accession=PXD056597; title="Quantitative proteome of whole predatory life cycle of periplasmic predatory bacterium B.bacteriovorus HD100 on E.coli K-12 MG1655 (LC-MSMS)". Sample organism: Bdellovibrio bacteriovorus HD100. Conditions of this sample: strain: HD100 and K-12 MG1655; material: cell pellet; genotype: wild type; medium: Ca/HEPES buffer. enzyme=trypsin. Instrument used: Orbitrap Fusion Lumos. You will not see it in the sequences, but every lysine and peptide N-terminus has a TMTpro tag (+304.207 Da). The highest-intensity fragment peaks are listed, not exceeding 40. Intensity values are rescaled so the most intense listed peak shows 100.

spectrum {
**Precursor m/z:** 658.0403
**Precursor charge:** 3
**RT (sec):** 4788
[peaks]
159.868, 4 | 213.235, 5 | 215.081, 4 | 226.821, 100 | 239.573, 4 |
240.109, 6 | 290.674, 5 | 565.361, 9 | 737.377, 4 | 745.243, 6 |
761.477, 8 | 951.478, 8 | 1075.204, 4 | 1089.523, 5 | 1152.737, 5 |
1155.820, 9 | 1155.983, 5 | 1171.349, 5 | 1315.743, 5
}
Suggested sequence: M[Oxidation]GVEVDFLPVNK - good
Elemental formula: C77[13C]14H148N16[15N]4O25S
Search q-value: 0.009
Precursor neutral mass: 1971.099 Da
Residues the ladder does not order: M1-E4, V5-D6, F7-L8, P9-V10, N11-K12
Interpreted peaks: 565.361 = y2, 761.477 = y4, 951.478 = b6, 737.377 = b4